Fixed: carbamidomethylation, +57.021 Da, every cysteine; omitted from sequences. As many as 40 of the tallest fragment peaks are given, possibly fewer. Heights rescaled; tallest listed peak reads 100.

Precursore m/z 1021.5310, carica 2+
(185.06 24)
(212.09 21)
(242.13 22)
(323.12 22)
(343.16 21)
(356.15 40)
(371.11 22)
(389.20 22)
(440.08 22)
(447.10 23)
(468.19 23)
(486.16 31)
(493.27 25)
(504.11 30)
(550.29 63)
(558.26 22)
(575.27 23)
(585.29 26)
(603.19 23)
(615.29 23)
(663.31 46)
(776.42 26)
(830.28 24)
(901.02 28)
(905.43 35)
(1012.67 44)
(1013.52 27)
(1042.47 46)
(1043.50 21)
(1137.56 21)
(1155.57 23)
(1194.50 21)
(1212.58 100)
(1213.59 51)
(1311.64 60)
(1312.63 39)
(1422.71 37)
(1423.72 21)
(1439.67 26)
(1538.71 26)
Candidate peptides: {"GPSFDVQVGLHELLGHGSGK(+8.01)": 0.99}
Modified residues: a heavy SILAC label on K20 | Formula: C84[13C]6H140N24[15N]2O28 | Matched intensity: 83% | Protein's organism: Homo sapiens | Measured neutral mass: 2041.047 Da | Order not fixed by the main ion series: G1-S3, G17-S18, G19-K20
Annotated peaks: 212.09 y2 | 242.13 b3 | 356.15 y4 | 371.11 b4-H2O | 389.20 b4 | 486.16 b5-H2O | 493.27 y5 | 504.11 b5 | 550.29 y6 | 575.27 a6 | 585.29 b6-H2O | 603.19 b6 | 663.31 y7 | 776.42 y8 | 830.28 b8 | 901.02 y17(2+) | 905.43 y9 | 1012.67 precursor-H2O(2+) | 1042.47 y10 | 1043.50 y10 isotope | 1137.56 b11 or y11-H2O | 1155.57 y11 | 1194.50 y12-H2O | 1212.58 y12 | 1213.59 y12 isotope | 1311.64 y13 | 1312.63 y13 isotope | 1422.71 y14-NH3 | 1423.72 y14-NH3 isotope | 1439.67 y14 | 1538.71 y15

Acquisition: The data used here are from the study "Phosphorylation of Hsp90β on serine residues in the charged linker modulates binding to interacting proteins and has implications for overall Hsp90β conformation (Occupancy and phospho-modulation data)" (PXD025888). Species: Homo sapiens. The mass spectrometer was Orbitrap Fusion. Fragment tolerance: 0.5 m/z.